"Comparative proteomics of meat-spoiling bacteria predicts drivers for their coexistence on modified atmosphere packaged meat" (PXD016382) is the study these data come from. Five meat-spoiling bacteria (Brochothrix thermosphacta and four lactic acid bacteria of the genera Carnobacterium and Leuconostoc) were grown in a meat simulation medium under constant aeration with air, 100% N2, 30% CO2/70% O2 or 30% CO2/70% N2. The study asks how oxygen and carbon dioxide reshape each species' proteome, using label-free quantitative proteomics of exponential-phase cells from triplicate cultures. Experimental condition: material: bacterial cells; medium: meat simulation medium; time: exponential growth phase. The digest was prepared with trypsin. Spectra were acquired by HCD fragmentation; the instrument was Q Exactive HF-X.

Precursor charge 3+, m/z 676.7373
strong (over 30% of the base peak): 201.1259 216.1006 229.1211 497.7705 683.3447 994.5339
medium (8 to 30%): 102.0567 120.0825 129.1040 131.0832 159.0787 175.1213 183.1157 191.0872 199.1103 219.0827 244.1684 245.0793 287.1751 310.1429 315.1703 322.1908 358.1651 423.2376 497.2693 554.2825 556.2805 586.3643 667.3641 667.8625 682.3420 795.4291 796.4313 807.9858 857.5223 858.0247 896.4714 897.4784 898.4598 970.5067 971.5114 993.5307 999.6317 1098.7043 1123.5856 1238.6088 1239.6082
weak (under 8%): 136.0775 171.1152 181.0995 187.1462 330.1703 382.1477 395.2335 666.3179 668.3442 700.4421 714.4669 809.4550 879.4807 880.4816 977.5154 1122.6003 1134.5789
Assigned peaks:
586.3643: y5
714.4669: y6 +K
999.6317: y9 +TAL
1098.7043: y10 +V
700.4421: y13^2 +TSI
807.9858: y15^2 +SQ
857.5223: y16^2 +V
159.0787: b2 +SA
216.1006: b3 +G
315.1703: b4 +V
129.1040: y1-H2O
131.0832: a2
287.1751: a4
858.0247: y16^2 M+1
Putative peptide: SAGVVSQTSIVTALKPLQTK
How sure: fairly confident, 90%
Not ruled out: none
Mass error: +13.5 ppm; Bond coverage: 9 of 19; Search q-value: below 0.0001; Precursor neutral mass: 2027.190 Da